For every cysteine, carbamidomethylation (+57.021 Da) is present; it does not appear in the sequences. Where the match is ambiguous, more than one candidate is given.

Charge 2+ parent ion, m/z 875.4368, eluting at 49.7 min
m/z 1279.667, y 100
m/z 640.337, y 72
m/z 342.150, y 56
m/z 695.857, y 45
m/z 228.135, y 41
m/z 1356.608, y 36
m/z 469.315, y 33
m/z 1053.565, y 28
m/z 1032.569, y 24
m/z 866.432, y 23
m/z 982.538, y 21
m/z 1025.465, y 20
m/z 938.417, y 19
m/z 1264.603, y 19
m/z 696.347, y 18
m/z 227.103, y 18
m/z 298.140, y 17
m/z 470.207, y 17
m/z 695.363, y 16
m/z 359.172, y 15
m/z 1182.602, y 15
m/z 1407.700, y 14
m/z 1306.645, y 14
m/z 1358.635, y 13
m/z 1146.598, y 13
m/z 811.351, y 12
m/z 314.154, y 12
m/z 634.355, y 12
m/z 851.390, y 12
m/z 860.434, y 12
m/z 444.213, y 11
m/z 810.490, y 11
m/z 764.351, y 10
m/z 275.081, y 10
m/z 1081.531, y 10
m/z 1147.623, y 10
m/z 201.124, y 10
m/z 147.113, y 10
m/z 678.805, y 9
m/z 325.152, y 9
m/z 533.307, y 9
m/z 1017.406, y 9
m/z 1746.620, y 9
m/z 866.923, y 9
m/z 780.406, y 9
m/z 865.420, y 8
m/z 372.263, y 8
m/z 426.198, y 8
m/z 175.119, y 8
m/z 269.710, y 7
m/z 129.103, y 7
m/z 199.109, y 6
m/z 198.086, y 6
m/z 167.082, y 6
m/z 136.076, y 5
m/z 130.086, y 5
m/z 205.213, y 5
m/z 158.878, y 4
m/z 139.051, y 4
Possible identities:
1) EVNTCNPSTITGTLSR (probable)
Modified residues: only the fixed ones
Formula: C70H120N22O28S
Theoretical neutral mass: 1748.8363 Da
Precursor mass error: +13.0 ppm
Source protein: Adhesion G protein-coupled receptor B2 (Adgrb2, Q8CGM1)
Protein positions: 1252-1267
Order taken from the database: E1-N3, C5-N6, P7-I10, G12-S15
What each peak is:
y1 175.119
a2 201.124
b3-H2O 325.152
b4-H2O 426.198
b4 444.213
y5 533.307
y6 634.355
prec-H2O 2+ 866.432
prec-NH3 2+ 866.923
y10 1032.569
y12 1306.645
y13 1407.700

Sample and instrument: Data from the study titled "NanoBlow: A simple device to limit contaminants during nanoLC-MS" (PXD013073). The sample was obtained from Mus musculus. Enzyme: trypsin. Fragment spectra were generated by HCD and measured on Q Exactive.